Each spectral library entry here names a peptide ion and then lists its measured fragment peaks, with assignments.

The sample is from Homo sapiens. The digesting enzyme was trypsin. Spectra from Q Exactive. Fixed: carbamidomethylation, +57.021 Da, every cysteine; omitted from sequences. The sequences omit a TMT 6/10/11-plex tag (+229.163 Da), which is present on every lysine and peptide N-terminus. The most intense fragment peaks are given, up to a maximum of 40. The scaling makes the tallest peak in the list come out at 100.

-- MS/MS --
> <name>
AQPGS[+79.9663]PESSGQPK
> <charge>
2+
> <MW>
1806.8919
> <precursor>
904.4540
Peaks
[112.050, 6]
[136.061, 8]
[152.056, 6]
[173.149, 10]
[176.159, 5]
[186.153, 8]
[230.170, 81] <whole tag>
[273.212, 24] <a1>
[296.123, 7]
[301.207, 60] <b1>
[318.233, 10]
[319.209, 5]
[335.134, 5]
[376.275, 12] <y1>
[401.271, 25] <a2>
[429.265, 82] <b2>
[473.327, 100] <y2>
[475.215, 7]
[583.340, 6] <b4>
[586.245, 5] <PESSGQ internal>
[652.361, 27] <b5-H3PO4>
[658.407, 8] <y4>
[670.372, 10]
[745.441, 8] <y5>
[832.470, 15] <y6>
[846.950, 9]
[855.465, 31] <precursor-H3PO4 2+>
[864.473, 23]
[1040.558, 6] <y8-H2O>
[1058.565, 27] <y8>
[1127.580, 10] <y9-H3PO4>
[1184.608, 7] <y10-H3PO4>
[1209.603, 5]
[1237.596, 11] <b11-H3PO4>
[1255.619, 5]
[1281.659, 13] <y11-H3PO4>
[1299.660, 9]
[1554.796, 5]
[1555.797, 8]
[1573.811, 5]
Estimated confidence: firm, 99%

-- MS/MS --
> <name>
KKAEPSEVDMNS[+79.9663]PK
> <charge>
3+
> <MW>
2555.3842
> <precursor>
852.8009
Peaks
[155.125, 13]
[158.135, 14]
[173.149, 7]
[176.159, 7]
[186.152, 6]
[230.170, 93] <whole tag>
[316.200, 6]
[319.209, 8]
[376.273, 23] <y1>
[458.848, 7]
[473.327, 100] <y2>
[494.367, 10]
[542.349, 12] <y3-H3PO4>
[558.888, 26]
[559.431, 7] <a1>
[572.385, 7]
[572.885, 34] <b4 2+>
[587.427, 12] <b1>
[656.394, 9] <y4-H3PO4>
[664.928, 9] <b6 2+>
[715.452, 13]
[729.448, 24] <b7 2+>
[778.984, 7] <b8 2+>
[787.429, 7] <y5-H3PO4>
[814.139, 8]
[820.142, 9] <precursor-H3PO4 3+>
[820.477, 24] <precursor-H3PO4 3+ iso1>
[826.146, 6]
[826.481, 12]
[836.497, 26] <b9 2+>
[836.994, 34] <b9 2+ iso1>
[944.685, 6] <b2>
[959.536, 8]
[987.632, 7]
[990.644, 13]
[993.545, 8] <b12-H3PO4 2+>
[1116.768, 7] <a4>
[1144.763, 13] <b4>
[1151.645, 15]
[1153.144, 17]
Estimated confidence: firm, 99%